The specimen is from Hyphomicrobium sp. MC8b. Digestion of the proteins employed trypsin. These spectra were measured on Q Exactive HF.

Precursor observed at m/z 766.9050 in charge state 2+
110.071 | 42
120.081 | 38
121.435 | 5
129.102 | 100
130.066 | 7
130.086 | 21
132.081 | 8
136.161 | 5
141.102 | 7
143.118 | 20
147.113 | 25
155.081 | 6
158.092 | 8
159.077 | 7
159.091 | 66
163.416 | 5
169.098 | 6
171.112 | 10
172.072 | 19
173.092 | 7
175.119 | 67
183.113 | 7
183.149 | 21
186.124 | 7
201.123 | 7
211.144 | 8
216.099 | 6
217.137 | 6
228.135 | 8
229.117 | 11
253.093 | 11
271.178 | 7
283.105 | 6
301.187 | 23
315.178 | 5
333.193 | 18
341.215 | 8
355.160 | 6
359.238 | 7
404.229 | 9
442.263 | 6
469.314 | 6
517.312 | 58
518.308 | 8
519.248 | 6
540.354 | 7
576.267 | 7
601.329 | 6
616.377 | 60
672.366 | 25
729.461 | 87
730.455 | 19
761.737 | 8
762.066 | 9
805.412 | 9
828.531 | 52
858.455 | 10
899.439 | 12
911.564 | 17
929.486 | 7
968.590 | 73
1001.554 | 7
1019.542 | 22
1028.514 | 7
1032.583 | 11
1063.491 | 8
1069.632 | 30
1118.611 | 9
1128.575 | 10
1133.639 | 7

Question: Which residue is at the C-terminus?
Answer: R = arginine.

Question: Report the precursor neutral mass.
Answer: Taking the proton mass 1.00728 off the m/z and then multiplying by 2 gives 1531.795 Da.

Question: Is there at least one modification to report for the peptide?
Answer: Yes, the peptide has oxidation on M7.

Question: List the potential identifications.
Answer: {"LDGNTGM[+15.9949]VLVSAAIR": 0.90}

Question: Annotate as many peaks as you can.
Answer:
158.09  y1-17
175.12  y1
201.12  a2
229.12  b2
271.18  y2-17
359.24  y3
517.31  y5
616.38  y6
729.46  y7
828.53  y8
899.44  b9-18
911.56  y9-64
968.59  y10-64
1032.58  y10
1069.63  y11-64
1133.64  y11

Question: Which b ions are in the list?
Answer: b2.